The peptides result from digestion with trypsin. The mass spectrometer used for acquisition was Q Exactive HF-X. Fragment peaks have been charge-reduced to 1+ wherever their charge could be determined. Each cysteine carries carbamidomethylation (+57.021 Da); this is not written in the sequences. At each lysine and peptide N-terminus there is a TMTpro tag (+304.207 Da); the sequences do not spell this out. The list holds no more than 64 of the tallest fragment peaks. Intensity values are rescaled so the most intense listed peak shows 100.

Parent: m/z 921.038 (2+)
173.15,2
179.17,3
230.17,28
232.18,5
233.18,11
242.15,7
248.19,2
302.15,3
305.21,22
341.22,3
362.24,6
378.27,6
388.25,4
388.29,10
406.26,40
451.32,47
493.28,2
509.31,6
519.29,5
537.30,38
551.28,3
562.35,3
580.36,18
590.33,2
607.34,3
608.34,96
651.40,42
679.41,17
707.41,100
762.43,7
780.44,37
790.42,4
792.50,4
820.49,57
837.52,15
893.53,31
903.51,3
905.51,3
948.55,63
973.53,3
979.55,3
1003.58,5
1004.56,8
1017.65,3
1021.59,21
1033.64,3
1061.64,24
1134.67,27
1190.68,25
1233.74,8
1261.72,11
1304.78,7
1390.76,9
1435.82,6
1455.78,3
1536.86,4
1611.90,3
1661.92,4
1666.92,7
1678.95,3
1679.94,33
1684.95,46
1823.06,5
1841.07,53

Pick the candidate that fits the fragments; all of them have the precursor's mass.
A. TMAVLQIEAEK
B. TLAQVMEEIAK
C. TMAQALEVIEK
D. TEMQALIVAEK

Best fit: A
Matching the b and y ions to the spectrum gives 20 for A, 6 for B, 10 for C and 8 for D.

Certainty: near certain, 99%
Peak identities:
707.41  b4+
608.34  b3+
948.55  b6+
820.49  b5+
1841.07  precursor+
451.32  y1+
651.40  y3+
406.26  b1+
537.30  b2+
780.44  y4+
893.53  y5+
1134.67  y7+
1190.68  b8+
1061.64  b7+
305.21  tag ion
1021.59  y6+
580.36  y2+
679.41  a4+
1261.72  b9+
1390.76  b10+
1004.56  y6-NH3+
1233.74  y8+
242.15  internal LQ
762.43  y4-H2O+
1304.78  y9+
1435.82  y10+
509.31  a2+
378.27  a1+
519.29  b2-H2O+
1003.58  y6-H2O+
792.50  a5+
341.22  internal VLQ
562.35  y2-H2O+
302.15  internal MAV
1033.64  a7+
590.33  b3-H2O+